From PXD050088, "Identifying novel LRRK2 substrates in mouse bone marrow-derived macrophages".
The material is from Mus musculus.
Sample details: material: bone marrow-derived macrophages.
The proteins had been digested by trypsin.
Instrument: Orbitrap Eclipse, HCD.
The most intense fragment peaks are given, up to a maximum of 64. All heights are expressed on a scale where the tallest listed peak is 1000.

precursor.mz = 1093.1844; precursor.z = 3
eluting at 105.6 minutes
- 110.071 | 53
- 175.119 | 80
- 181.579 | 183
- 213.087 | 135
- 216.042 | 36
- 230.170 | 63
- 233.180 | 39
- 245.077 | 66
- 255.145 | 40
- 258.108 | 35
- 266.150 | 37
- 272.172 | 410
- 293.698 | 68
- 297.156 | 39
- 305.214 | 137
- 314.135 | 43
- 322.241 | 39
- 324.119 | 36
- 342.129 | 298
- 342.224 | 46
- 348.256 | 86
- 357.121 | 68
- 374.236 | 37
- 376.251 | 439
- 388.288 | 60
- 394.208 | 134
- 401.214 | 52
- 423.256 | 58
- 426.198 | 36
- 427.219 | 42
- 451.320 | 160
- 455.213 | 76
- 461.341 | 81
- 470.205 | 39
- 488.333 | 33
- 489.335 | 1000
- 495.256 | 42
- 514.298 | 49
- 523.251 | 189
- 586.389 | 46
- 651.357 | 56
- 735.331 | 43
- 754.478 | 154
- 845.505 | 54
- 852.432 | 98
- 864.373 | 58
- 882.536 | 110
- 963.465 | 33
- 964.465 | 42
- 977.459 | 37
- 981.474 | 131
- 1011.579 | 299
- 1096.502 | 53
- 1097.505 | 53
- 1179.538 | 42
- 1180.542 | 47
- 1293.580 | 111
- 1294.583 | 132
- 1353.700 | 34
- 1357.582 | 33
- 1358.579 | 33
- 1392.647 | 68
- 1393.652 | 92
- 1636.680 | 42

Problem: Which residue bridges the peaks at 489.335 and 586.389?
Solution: Gap 97.054: proline (P), residue mass 97.053.

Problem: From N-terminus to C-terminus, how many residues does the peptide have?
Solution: Number of residues: 26.

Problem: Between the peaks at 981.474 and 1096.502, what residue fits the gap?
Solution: The peaks are 115.028 apart, matching aspartate (D) with residue mass 115.027.

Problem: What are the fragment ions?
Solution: 175.119 [y1]; 272.172 [y2]; 401.214 [y3]; 514.298 [y4]; 651.357 [y5]; 852.432 [y8]; 981.474 [y9]; 1096.502 [y10]; 1357.582 [y12]; 376.251 [b1]; 489.335 [b2]; 586.389 [b3]; 754.478 [b5]; 882.536 [b6]; 1011.579 [b7]; 255.145 [y2-NH3]; 963.465 [y9-H2O]; 1179.538 [y11-CH4SO]; 1293.580 [y12-CH4SO]; 1392.647 [y13-CH4SO]; 348.256 [a1]; 461.341 [a2]; 213.087 [int. PD]; 245.077 [int. DE]; 258.108 [int. QE]; 266.150 [int. PPA]; 297.156 [int. PAQ]; 324.119 [int. EPD-H2O]; 342.129 [int. EPD]; 357.121 [int. LY(+79.97)]; 394.208 [int. PPAQ]; 426.198 [int. PAQE]; 455.213 [int. PDEI]; 470.205 [int. ILY(+79.97)]; 523.251 [int. PPAQE]; 110.071 [imm(H)]; 216.042 [imm(Y(ph))]; 305.214 [cleaved tag]; 1097.505 [y10 isotope]; 1180.542 [y11-CH4SO isotope]; 1294.583 [y12-CH4SO isotope]; 1358.579 [y12 isotope]; 1393.652 [y13-CH4SO isotope]

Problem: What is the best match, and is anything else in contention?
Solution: (+304.21)-ALPPAQEPDEILY(+79.97)VNM(+15.99)DEGGSHLEPR (confidence 99%)

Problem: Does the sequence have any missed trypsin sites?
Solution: No, none.